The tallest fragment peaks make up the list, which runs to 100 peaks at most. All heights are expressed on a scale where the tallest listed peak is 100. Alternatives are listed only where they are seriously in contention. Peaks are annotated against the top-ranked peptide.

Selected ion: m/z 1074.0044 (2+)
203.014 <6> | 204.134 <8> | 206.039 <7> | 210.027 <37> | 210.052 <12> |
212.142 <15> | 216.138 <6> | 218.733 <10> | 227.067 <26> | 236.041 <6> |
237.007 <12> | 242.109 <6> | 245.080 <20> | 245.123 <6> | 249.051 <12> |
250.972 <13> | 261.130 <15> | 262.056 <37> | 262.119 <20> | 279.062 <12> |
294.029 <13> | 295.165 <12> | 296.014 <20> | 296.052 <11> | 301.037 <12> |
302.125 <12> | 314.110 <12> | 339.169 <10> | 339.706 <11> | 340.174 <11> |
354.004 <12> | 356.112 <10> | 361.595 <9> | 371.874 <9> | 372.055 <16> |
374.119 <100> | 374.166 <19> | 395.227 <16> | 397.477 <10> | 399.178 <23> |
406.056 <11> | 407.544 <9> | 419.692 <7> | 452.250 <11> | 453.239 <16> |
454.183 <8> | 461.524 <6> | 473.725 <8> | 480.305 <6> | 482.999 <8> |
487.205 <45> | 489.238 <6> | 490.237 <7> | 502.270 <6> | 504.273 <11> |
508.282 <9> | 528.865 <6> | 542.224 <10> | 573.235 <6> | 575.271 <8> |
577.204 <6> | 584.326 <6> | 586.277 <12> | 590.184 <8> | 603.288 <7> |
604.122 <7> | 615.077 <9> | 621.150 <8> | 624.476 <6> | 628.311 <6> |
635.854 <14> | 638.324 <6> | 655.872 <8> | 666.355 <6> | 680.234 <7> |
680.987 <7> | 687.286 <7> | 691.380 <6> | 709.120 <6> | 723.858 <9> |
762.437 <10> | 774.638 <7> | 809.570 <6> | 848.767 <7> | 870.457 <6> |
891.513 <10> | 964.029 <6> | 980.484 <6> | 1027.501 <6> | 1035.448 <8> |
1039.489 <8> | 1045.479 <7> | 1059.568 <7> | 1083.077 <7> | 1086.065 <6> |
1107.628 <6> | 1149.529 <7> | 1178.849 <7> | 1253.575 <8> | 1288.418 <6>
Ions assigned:
- 227.07: b2-18
- 245.08: b2
- 356.11: b3-18
- 374.12: b3
- 487.21: b4
- 542.22: y4-17
- 586.28: b5
- 1035.45: y8
Candidates, best first:
  [Acetyl]-SDEIVWQVINQSFC[Carbamidomethyl]SHR [highly likely, 90%]
Elemental formula: C93H139N27O30S; Monoisotopic mass: 2145.9902 Da; Share of listed intensity explained: 21%; Bond coverage: 5 of 16; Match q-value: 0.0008; Measured neutral mass: 2145.994 Da

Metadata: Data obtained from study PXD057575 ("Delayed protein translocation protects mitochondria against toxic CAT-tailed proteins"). Species: Saccharomyces cerevisiae. Sample conditions: material: cells; treatment: GFP-Trap pull-down of NS-mtGFP; medium: SLac-Ura with 0.5% galactose; time: 20 h growth; extract: on-bead tryptic digest. Digestion of the proteins employed trypsin. The instrument was impact II. Note that fragments of known charge are reported as if singly charged.